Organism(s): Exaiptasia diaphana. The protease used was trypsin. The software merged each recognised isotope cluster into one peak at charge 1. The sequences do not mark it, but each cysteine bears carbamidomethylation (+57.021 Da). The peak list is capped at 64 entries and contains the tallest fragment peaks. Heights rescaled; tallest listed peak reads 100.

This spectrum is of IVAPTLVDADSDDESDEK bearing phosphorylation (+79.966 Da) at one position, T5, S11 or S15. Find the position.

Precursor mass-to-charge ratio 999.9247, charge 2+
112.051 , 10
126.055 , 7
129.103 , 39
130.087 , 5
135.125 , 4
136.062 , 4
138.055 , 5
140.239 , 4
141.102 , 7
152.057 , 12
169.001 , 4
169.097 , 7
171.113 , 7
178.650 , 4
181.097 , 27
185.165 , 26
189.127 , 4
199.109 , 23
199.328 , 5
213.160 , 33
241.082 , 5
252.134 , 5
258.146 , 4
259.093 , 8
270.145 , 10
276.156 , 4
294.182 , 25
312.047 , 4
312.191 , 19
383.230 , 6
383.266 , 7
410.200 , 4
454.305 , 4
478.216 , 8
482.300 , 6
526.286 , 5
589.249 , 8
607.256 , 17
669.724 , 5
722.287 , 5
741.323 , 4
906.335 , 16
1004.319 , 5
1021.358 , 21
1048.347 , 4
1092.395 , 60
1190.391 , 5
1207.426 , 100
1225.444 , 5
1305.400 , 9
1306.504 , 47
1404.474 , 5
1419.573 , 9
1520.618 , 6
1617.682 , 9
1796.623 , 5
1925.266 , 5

Evidence: y4 at 478.216, y5 at 607.256 and y6 at 722.287. Fits S11. Does not fit S15. The evidence from b5 at 482.300, y8 at 1004.319 and y11 at 1305.400 fits S11 and not T5. S11 is the modified position, so the peptide reads IVAPTLVDADS[Phospho]DDESDEK.

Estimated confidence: 0.99
Peak identities:
* 129.103 = y1-H2O
* 130.087 = y1-NH3
* 141.102 = int AP-CO
* 169.097 = int AP
* 171.113 = int VA
* 181.097 = int PT-H2O
* 185.165 = a2
* 199.109 = int PT
* 213.160 = b2
* 252.134 = int APT-H2O
* 258.146 = y2-H2O
* 270.145 = int APT
* 276.156 = y2
* 294.182 = int PTL-H2O
* 312.191 = int PTL
* 383.230 = int APTL
* 454.305 = a5
* 478.216 = y4
* 482.300 = b5
* 526.286 = int PTLVD
* 589.249 = y5-H2O
* 607.256 = y5
* 722.287 = y6
* 906.335 = y8-H3PO4
* 1004.319 = y8
* 1021.358 = y9-H3PO4
* 1092.395 = y10-H3PO4
* 1190.391 = y10
* 1207.426 = y11-H3PO4
* 1305.400 = y11
* 1306.504 = y12-H3PO4
* 1404.474 = y12
* 1419.573 = y13-H3PO4
* 1520.618 = y14-H3PO4
* 1617.682 = y15-H3PO4